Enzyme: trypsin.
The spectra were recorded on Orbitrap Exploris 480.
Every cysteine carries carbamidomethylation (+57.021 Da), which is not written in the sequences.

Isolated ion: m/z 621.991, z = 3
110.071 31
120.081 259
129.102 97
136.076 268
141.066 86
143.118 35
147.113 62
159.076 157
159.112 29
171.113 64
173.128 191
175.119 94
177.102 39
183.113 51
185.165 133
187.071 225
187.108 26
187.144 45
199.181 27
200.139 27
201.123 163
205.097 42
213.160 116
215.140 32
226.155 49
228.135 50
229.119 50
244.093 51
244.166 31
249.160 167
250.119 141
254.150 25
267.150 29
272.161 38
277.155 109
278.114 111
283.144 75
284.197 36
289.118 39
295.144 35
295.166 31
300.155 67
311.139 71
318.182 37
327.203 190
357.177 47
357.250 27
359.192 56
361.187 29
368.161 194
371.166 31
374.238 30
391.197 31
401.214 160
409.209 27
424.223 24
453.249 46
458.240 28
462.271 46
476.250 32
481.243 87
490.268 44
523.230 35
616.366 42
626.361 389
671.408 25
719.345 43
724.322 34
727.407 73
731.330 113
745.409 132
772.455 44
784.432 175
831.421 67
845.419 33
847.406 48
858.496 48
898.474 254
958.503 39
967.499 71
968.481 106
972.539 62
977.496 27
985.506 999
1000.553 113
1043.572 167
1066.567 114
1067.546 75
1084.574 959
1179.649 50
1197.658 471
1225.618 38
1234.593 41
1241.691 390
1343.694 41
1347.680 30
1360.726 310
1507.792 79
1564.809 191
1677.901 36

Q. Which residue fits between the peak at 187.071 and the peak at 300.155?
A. A residue mass of 113.084, that of leucine or isoleucine (L/I), matches the observed gap of 113.084.

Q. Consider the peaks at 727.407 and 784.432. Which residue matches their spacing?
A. The observed gap, 57.025, agrees with the residue mass of glycine (G), 57.021.

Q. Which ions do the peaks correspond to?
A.
175.119	y1 +R
401.214	y3 +PE
626.361	y5 +PK
727.407	y6 +T
784.432	y7 +G
898.474	y8 +N
985.506	y9 +S
1084.574	y10 +V
1197.658	y11 +I
1360.726	y12 +Y
1507.792	y13 +F
1564.809	y14 +G
1677.901	y15 +L
187.071	b2 +GE
300.155	b3 +L
357.177	b4 +G
967.499	y9-H2O
968.481	y9-NH3
1066.567	y10-H2O
1067.546	y10-NH3
1179.649	y11-H2O
1343.694	y12-NH3
159.076	a2
272.161	a3
143.118	int(LG-CO)
159.112	int(VS-CO)
171.113	int(LG)
177.102	int(GF-CO)
185.165	int(IV-CO)
187.108	int(VS)
205.097	int(GF)
213.160	int(IV)
226.155	int(PK)
249.160	int(YI-CO)
277.155	int(YI)
283.144	int(FY-CO)
311.139	int(FY)
318.182	int(LGF)
327.203	int(TPK)
368.161	int(GFY)
424.223	int(FYI)
481.243	int(LGFY)
120.081	F immonium
136.076	Y immonium

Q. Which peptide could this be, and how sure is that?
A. GELGFYIVSNGTPKPER
Assignment confidence: 99%

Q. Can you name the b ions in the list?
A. b2, b3 and b4.

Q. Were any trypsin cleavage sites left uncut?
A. Missed cleavages: none.

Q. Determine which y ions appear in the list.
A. y1, y3, y5, y6, y7, y8, y9, y10, y11, y12, y13, y14 and y15.